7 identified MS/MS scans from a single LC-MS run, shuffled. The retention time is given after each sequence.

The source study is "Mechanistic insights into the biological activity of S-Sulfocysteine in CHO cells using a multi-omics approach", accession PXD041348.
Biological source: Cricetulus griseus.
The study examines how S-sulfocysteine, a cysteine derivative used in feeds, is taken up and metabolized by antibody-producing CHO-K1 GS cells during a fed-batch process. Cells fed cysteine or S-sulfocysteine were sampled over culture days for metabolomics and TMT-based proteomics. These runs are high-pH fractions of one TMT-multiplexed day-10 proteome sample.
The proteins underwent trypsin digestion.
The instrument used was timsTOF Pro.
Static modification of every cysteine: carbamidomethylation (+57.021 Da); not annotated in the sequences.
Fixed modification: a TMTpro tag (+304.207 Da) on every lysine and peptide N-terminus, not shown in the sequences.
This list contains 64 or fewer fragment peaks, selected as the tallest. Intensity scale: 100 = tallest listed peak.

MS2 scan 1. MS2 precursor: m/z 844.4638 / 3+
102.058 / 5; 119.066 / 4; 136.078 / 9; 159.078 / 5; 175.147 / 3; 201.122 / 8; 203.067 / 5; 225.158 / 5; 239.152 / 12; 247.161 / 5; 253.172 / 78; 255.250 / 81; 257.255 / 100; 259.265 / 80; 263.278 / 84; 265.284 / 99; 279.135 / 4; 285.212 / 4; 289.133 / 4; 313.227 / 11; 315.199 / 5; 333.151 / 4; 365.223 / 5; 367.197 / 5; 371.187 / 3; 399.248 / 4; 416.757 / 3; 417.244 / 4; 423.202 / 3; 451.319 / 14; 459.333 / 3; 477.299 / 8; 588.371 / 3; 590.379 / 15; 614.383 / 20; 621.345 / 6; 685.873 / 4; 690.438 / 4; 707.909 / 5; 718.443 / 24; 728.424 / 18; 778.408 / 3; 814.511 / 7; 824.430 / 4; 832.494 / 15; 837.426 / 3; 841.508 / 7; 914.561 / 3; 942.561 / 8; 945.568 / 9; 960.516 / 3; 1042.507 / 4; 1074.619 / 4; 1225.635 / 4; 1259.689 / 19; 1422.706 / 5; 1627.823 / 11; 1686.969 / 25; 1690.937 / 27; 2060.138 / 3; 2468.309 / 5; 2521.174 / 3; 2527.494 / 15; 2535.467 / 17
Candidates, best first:
1. TAIQNLENASDQTLNYK - 90%
Matched peaks: 451.32 [y1], 614.38 [y2], 728.42 [y3], 841.51 [y4], 942.56 [y5], 477.30 [b2], 590.38 [b3], 718.44 [b4], 832.49 [b5], 945.57 [b6], 1074.62 [b7], 1259.69 [b9], 136.08 [Y immonium]
Retention time: 121.7 min

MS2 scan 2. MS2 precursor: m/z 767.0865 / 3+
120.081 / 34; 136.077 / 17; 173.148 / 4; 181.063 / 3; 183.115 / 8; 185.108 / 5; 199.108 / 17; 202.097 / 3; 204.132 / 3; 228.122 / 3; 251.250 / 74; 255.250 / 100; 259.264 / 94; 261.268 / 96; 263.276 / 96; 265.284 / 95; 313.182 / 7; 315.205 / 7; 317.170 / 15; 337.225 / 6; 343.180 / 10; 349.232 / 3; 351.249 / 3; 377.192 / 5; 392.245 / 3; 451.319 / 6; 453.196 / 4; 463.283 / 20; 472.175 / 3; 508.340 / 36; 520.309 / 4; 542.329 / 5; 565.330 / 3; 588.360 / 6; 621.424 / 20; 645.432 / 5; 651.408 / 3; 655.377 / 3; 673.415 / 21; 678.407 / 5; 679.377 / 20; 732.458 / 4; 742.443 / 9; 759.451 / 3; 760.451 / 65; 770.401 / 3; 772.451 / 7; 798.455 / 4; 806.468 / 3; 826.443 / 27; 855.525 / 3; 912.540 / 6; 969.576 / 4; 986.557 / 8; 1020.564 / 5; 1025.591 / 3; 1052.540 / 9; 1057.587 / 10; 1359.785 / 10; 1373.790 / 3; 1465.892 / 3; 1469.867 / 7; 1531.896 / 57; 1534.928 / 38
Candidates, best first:
1. SAPLSPEASEGGGSFLGK - 99%
Matched peaks: 451.32 [y1], 508.34 [y2], 621.42 [y3], 855.53 [y5], 912.54 [y6], 969.58 [y7], 770.40 [y13²⁺], 392.25 [b1], 463.28 [b2], 673.42 [b4], 760.45 [b5], 1057.59 [b8], 542.33 [b3-H2O], 742.44 [b5-H2O], 732.46 [a5], 120.08 [F immonium]
Retention time: 111.8 min

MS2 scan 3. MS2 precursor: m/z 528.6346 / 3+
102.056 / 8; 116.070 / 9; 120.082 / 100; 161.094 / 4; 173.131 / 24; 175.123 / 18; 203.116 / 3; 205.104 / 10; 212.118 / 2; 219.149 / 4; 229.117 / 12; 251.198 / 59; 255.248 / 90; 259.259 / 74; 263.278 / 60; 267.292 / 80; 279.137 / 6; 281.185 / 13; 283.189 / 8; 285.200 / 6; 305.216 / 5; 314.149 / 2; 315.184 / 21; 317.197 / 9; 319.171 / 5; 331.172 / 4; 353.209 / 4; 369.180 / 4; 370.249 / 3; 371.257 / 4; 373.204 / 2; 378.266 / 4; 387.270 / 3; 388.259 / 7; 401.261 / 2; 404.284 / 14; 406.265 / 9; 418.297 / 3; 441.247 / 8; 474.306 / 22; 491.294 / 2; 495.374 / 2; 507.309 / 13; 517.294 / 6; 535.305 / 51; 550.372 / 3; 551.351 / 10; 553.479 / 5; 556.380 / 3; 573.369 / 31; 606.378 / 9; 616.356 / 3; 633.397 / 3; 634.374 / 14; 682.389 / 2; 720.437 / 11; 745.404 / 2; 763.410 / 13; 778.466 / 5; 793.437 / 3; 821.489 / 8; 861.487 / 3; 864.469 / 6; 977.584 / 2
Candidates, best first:
1. TEVETFVSLVR - 99%
Matched peaks: 387.27 [y3], 474.31 [y4], 573.37 [y5], 720.44 [y6], 821.49 [y7], 406.27 [b1], 535.31 [b2], 634.37 [b3], 763.41 [b4], 864.47 [b5], 370.25 [y3-NH3], 517.29 [b2-H2O], 616.36 [b3-H2O], 745.40 [b4-H2O], 378.27 [a1], 507.31 [a2], 606.38 [a3], 102.06 [E immonium], 120.08 [F immonium], 305.22 [tag ion]
Retention time: 134.5 min

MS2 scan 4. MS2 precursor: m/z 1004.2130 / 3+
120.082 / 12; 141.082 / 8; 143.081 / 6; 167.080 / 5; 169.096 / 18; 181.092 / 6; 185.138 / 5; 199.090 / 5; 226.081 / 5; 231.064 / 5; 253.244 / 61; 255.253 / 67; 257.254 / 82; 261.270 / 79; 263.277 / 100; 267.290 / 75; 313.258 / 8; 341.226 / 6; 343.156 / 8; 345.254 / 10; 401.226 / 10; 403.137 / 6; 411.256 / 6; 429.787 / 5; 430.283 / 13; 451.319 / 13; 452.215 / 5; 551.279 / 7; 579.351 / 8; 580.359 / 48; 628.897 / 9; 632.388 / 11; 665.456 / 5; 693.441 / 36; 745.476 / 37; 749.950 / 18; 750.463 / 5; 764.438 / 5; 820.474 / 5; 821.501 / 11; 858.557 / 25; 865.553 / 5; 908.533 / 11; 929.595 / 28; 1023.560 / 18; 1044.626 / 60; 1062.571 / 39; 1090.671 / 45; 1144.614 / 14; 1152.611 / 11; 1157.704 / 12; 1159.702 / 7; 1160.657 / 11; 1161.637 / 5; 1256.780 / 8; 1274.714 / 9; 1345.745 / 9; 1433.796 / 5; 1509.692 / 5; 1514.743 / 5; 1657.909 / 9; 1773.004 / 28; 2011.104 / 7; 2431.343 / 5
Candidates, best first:
1. VVELLADIVQNCSLEDSQIEK - 99%
Matched peaks: 451.32 [y1], 580.36 [y2], 693.44 [y3], 821.50 [y4], 411.26 [y4²⁺], 908.53 [y5], 1023.56 [y6], 1152.61 [y7], 632.39 [b3], 745.48 [b4], 858.56 [b5], 929.60 [b6], 1044.63 [b7], 1157.70 [b8], 1256.78 [b9], 403.14 [int QNC]
Probably mixed in: EATTLANGVLASLNLPAAIEDVSGDTVPQSILTK, charge 4, m/z 1005.06; its peaks: 820.47 [b5], 1062.57 [b8], 1090.67 [y7], 1161.64 [b9], 1274.71 [b10], 1773.00 [b15]
Retention time: 174.7 min

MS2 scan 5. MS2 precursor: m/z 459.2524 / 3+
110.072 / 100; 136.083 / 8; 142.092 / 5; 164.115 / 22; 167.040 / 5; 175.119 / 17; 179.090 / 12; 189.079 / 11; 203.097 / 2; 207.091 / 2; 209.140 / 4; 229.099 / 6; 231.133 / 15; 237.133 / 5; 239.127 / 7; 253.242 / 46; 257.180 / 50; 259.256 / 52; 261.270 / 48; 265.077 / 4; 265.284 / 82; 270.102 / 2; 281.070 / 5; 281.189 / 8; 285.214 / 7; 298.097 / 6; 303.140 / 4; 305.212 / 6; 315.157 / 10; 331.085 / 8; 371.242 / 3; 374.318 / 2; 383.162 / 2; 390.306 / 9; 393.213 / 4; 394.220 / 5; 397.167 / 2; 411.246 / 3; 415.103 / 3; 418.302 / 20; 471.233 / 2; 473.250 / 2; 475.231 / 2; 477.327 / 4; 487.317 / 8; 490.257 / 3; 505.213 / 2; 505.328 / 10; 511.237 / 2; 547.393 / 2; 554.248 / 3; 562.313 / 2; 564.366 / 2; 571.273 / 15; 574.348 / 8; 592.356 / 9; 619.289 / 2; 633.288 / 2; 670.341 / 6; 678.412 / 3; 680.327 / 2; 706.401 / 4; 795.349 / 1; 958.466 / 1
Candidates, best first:
1. LSSNVCHVR - 99%
Matched peaks: 175.12 [y1], 411.25 [y3], 571.27 [y4], 670.34 [y5], 958.47 [y8], 418.30 [b1], 505.33 [b2], 592.36 [b3], 706.40 [b4], 394.22 [y3-NH3], 554.25 [y4-NH3], 487.32 [b2-H2O], 574.35 [b3-H2O], 390.31 [a1], 477.33 [a2], 564.37 [a3], 678.41 [a4], 110.07 [H immonium], 305.21 [tag ion]
Retention time: 48.0 min

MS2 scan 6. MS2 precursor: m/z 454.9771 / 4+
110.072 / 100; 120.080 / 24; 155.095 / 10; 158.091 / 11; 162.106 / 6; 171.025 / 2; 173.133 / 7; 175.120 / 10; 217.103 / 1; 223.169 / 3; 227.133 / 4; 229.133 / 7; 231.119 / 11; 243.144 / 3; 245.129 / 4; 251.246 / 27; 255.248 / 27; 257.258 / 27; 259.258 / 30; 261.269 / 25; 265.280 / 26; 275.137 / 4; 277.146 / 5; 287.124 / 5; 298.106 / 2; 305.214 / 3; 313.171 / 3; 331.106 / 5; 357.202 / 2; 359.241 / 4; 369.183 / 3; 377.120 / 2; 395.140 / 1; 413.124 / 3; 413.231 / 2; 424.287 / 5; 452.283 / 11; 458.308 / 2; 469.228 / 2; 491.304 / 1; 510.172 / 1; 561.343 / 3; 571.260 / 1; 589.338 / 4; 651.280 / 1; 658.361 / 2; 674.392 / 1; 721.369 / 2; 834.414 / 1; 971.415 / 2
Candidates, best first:
1. FHCPHCDTVIAR - 99%
Matched peaks: 175.12 [y1], 359.24 [y3], 458.31 [y4], 674.39 [y6], 834.41 [y7], 452.28 [b1], 589.34 [b2], 158.09 [y1-NH3], 229.13 [y2-NH3], 424.29 [a1], 561.34 [a2], 721.37 [a3], 413.12 [int HCD], 110.07 [H immonium], 120.08 [F immonium], 305.21 [tag ion]
Retention time: 57.3 min

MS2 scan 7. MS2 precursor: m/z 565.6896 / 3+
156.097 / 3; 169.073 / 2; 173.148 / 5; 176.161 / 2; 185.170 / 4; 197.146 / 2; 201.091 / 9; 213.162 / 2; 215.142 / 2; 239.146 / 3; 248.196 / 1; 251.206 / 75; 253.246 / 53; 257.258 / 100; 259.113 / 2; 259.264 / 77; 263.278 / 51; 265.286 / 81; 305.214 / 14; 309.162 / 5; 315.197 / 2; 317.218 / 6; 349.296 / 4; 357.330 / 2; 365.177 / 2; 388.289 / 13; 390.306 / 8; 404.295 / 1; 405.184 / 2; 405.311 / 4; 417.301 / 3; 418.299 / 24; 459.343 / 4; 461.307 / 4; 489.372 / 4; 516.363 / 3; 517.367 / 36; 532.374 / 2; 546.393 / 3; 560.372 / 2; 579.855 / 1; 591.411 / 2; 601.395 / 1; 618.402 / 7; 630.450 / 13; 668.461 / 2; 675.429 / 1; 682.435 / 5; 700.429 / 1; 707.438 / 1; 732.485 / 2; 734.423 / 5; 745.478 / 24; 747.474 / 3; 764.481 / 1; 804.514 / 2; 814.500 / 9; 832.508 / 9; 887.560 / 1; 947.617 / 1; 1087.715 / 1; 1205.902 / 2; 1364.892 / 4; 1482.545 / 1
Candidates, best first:
1. IVLDSVKLEA - 99%
Matched peaks: 764.48 [y4], 418.30 [b1], 517.37 [b2], 630.45 [b3], 745.48 [b4], 832.51 [b5], 682.44 [b7²⁺], 814.50 [b5-H2O], 390.31 [a1], 489.37 [a2], 804.51 [a5], 305.21 [tag ion]
Retention time: 133.7 min